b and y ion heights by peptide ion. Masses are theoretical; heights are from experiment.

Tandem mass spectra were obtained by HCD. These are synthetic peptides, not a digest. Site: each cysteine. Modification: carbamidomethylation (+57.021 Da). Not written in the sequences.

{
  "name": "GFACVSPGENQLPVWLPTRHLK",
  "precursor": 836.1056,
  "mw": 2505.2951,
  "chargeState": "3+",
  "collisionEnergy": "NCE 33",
  "mz": [147.113,205.097,260.197,276.134,376.232,397.256,436.165,525.814,535.233,553.357,623.875,654.405,751.457,801.467,864.541,865.989,894.499,943.026,986.542,1036.076,1050.621,1116.091,1149.689,1151.610,1246.742,1359.826,1487.885,1601.927],
  "rel": [7,60,3,38,6,5,16,3,4,3,10,2,77,5,26,3,12,79,70,17,20,7,4,5,100,11,3,3],
  "ann": ["y1","b2","y2","b3","y6^2+","y3","b4","y8^2+","b5","y4","y10^2+","y5","y6","y13^2+","y7","y14^2+","y15^2+","y16^2+","y17^2+","y18^2+","y8","y19^2+","y9","y20^2+","y10","y11","y12","y13"]
}

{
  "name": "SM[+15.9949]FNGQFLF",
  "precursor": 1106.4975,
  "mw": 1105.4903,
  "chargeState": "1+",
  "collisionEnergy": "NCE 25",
  "mz": [235.075,279.170,382.143,426.239,496.186,553.208,554.297,611.319,681.266,725.362,828.334,872.430,941.419],
  "rel": [34,5,24,5,33,31,8,6,73,12,100,23,74],
  "ann": ["b2","y2","b3","y3","b4","b5","y4","y5","b6","y6","b7","y7","b8"]
}

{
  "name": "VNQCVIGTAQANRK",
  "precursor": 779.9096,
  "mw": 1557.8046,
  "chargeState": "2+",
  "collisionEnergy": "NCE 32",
  "mz": [147.113,214.119,303.214,342.177,417.257,479.775,488.294,502.208,601.276,609.325,616.353,673.354,687.390,714.360,730.375,788.437,845.459,958.543,1057.611,1217.642,1345.700],
  "rel": [1,14,4,23,6,3,10,24,13,7,9,16,15,3,17,17,100,83,32,29,10],
  "ann": ["y1","b2","y2","b3","y3","y9^2+","y4","b4","b5","y11^2+","y5","y12^2+","y6","b6","y13^2+","y7","y8","y9","y10","y11","y12"]
}

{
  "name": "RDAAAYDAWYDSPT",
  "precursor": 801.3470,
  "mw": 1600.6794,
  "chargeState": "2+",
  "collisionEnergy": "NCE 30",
  "mz": [120.066,217.118,272.135,304.150,343.172,414.210,417.691,419.177,485.247,510.730,582.241,648.310,763.337,834.374,1020.453,1183.517,1298.544,1385.576],
  "rel": [2,100,2,15,1,2,1,2,7,2,2,5,23,27,29,10,31,25],
  "ann": ["y1","y2","b2","y3","b3","b4","b8^2+","y4","b5","b9^2+","y5","b6","b7","b8","b9","b10","b11","b12"]
}

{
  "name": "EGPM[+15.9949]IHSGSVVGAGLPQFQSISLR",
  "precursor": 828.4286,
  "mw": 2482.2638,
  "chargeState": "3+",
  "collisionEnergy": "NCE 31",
  "mz": [175.119,187.071,284.124,288.203,375.235,425.743,431.159,456.698,488.319,489.772,506.232,538.298,544.244,555.766,575.351,584.277,594.840,619.795,648.306,681.302,687.380,703.410,704.848,753.375,768.334,825.356,850.478,912.388,970.521,978.537,1011.456,1075.589,1110.525,1167.546,1188.674,1238.583,1245.695,1295.605,1316.732,1373.754,1408.689,1472.822],
  "rel": [4,1,1,2,9,1,1,4,3,1,8,65,1,5,10,11,2,6,13,2,1,11,1,1,1,1,21,3,1,7,6,100,5,2,2,2,7,9,3,4,8,1],
  "ann": ["y1","b2","b3","y2","y3","y7^2+","b4","b9^2+","y4","y8^2+","b10^2+","y9^2+","b5","b11^2+","y5","b12^2+","y10^2+","b13^2+","b14^2+","b6","y13^2+","y6","b15^2+","b16^2+","b7","b8","y7","b9","y19^2+","y8","b10","y9","b11","b12","y10","b13","y11","b14","y12","y13","b15","y14"]
}

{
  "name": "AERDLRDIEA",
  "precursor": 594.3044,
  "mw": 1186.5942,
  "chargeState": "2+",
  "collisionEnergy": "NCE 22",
  "mz": [201.087,219.098,371.204,428.717,472.215,485.259,494.265,549.781,558.786,585.299,716.394,831.421],
  "rel": [13,9,8,100,67,16,39,64,54,39,59,6],
  "ann": ["b2","y2","b6^2+","b7^2+","b4","b8^2+","y8^2+","b9^2+","y9^2+","b5","y6","y7"]
}

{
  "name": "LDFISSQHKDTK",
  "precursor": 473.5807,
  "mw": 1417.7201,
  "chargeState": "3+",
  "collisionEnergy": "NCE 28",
  "mz": [147.113,229.118,248.160,363.187,376.187,422.220,465.736,491.282,522.278,576.303,586.291,595.812,628.341,653.325,843.432,930.464],
  "rel": [18,37,43,6,13,9,54,4,37,6,8,100,10,99,4,25],
  "ann": ["y1","b2","y2","y3","b3","y7^2+","y8^2+","y4","y9^2+","b5","b10^2+","y10^2+","y5","y11^2+","y7","y8"]
}

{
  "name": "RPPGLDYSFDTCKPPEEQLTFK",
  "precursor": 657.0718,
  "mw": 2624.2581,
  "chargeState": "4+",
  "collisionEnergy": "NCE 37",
  "mz": [147.113,294.181,318.677,351.214,395.229,400.208,408.235,443.725,496.258,508.313,521.319,544.785,608.832,636.346,688.848,739.371,765.414,796.885,799.410,870.419,886.442,894.457,913.935,991.509,1033.510,1088.562,1148.537,1216.657],
  "rel": [16,11,4,2,8,5,13,6,2,4,14,13,4,100,4,3,5,6,19,6,23,4,3,17,2,81,3,4],
  "ann": ["y1","y2","b6^2+","b3","y3","b7^2+","b4","b8^2+","y8^2+","y4","b5","y9^2+","y10^2+","b6","y11^2+","y12^2+","y6","y13^2+","b7","y14^2+","b8","y7","y15^2+","y8","b9","y9","b10","y10"]
}

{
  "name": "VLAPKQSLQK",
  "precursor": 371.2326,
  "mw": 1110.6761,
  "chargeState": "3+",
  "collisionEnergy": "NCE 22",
  "mz": [147.113,213.160,275.171,284.197,366.224,388.255,414.751,450.269,475.287,506.811,603.346,731.441,828.494],
  "rel": [4,16,1,1,6,1,54,100,3,41,5,4,5],
  "ann": ["y1","b2","y2","b3","y6^2+","y3","y7^2+","y8^2+","y4","y9^2+","y5","y6","y7"]
}

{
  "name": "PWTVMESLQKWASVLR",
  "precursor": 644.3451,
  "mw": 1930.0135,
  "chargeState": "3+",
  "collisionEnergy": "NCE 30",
  "mz": [175.119,284.139,385.187,387.271,430.261,474.303,545.341,594.348,658.870,724.390,731.420,744.339,773.924,824.448,859.515,917.488,987.573,1187.690,1316.732,1447.773],
  "rel": [7,30,7,2,7,9,20,11,7,31,36,3,26,100,14,43,12,3,3,2],
  "ann": ["y1","b2","b3","y3","y7^2+","y4","y5","y10^2+","y11^2+","y12^2+","y6","b6","y13^2+","y14^2+","y7","y15^2+","y8","y10","y11","y12"]
}

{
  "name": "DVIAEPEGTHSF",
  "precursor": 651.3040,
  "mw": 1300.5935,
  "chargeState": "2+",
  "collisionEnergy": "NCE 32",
  "mz": [166.086,215.103,253.118,328.187,390.177,399.224,491.225,548.246,774.342,903.384,974.421,1087.505],
  "rel": [21,57,5,38,25,19,7,15,100,7,35,7],
  "ann": ["y1","b2","y2","b3","y3","b4","y4","y5","y7","y8","y9","y10"]
}